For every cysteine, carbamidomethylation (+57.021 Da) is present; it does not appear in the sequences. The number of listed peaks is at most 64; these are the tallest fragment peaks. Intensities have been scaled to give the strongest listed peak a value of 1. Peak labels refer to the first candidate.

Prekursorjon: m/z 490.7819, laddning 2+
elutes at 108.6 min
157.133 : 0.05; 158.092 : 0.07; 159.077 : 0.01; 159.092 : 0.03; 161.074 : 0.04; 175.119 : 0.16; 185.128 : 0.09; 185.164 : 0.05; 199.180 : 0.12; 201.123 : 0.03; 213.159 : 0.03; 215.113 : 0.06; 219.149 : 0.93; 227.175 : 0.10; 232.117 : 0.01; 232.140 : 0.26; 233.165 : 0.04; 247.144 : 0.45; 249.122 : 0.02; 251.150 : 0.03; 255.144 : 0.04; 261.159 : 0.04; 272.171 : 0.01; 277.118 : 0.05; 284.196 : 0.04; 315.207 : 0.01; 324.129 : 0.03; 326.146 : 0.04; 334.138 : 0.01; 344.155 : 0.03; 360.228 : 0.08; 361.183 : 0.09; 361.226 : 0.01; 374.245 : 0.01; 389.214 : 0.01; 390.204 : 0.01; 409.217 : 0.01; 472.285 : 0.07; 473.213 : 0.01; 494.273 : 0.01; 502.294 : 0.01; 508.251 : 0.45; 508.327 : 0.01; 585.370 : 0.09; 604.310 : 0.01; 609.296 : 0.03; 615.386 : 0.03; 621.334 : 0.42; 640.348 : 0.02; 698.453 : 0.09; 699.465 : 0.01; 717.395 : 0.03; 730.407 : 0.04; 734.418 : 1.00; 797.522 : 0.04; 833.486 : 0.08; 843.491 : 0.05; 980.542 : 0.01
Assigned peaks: y1+ (175.119); y2+ (232.140); y3+ (361.183); y4+ (508.251); y5+ (621.334); y6+ (734.418); y7+ (833.486); b2+ (247.144); b3+ (360.228); y1-NH3+ (158.092); y2-NH3+ (215.113); y3-NH3+ (344.155); y5-NH3+ (604.310); y6-NH3+ (717.395); a2+ (219.149); int VL-CO (185.164); int LL-CO (199.180); int VL (213.159); int LL (227.175); int LF-CO (233.165); int FE-CO (249.122); int LF (261.159); int FE (277.118); int FEG (334.138); int LLF (374.245); int LFE (390.204)
Likeliest peptide: FVLLFEGR
Est. probability: 99%
Modified residues: none | Elemental formula: C48H73N11O11 | Matched intensity: 82% | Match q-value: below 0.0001 | Protein match: NDP-polyphosphate phosphotransferase 2 (ppk2, Q5LU04) | Protein positions: 110-117 | Measured neutral mass: 979.549 Da
Likely also present: ALVLLSLPR/2 at m/z 491.33, with b2+ (185.128); y2+ (272.171); b3+ (284.196); y4+ (472.285); y5+ (585.370); y6+ (698.453); y7+ (797.522)

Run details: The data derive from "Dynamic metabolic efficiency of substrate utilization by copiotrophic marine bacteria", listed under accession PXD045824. The study's record names Alteromonas macleodii and Ruegeria pomeroyi DSS-3. The sample: strain: DSS-3; material: cells; medium: acetate. The digestion used trypsin. Note that the instrument was Orbitrap Fusion.